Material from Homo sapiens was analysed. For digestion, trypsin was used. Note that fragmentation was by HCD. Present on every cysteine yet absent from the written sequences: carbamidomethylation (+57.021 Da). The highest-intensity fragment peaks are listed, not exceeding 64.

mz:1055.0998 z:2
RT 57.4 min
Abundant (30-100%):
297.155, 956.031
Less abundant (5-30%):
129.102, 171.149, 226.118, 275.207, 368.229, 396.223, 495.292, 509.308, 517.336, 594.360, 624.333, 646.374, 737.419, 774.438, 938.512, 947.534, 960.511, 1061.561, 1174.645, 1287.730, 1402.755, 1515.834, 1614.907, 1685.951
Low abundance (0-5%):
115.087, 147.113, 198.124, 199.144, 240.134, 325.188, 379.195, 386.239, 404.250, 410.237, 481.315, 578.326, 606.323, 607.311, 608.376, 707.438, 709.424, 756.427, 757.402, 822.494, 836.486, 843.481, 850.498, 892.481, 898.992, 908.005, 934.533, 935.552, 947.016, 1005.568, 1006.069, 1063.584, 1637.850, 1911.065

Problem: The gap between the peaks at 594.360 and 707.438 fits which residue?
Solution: With a residue mass of 113.084, leucine or isoleucine (L/I) matches the gap of 113.078.

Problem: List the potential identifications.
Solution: VVPQAVLDLLTWQELEKK 0.99

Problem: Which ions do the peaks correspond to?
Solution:
129.102,y1-H2O
147.113,y1
171.149,a2
198.124,internal PQ-CO
199.144,b2
226.118,internal PQ
275.207,y2
297.155,internal PQA
325.188,internal VPQ
386.239,y3-H2O
396.223,internal VPQA
404.250,y3
495.292,b5
509.308,internal PQAVL
517.336,y4
594.360,b6
624.333,internal PQAVLD
646.374,y5
707.438,b7
756.427,y6-H2O
757.402,y6-NH3
774.438,y6
843.481,y14²⁺
898.992,y15-NH3²⁺
935.552,b9
947.016,y16-H2O²⁺
956.031,y16²⁺
960.511,y7
1005.568,y17²⁺
1006.069,y17²⁺+i
1061.561,y8
1174.645,y9
1287.730,y10
1402.755,y11
1515.834,y12
1614.907,y13
1685.951,y14
1911.065,y16

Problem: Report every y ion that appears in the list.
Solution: y1, y2, y3, y4, y5, y6, y7, y8, y9, y10, y11, y12, y13, y14, y16 and y17.

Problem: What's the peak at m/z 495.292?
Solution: At m/z 495.292: b5, corresponding to the first 5 residues (VVPQA), charge 1+.

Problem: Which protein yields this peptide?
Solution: E3 ubiquitin-protein ligase HECTD3 (HECTD3, Q5T447), residues 725 to 742.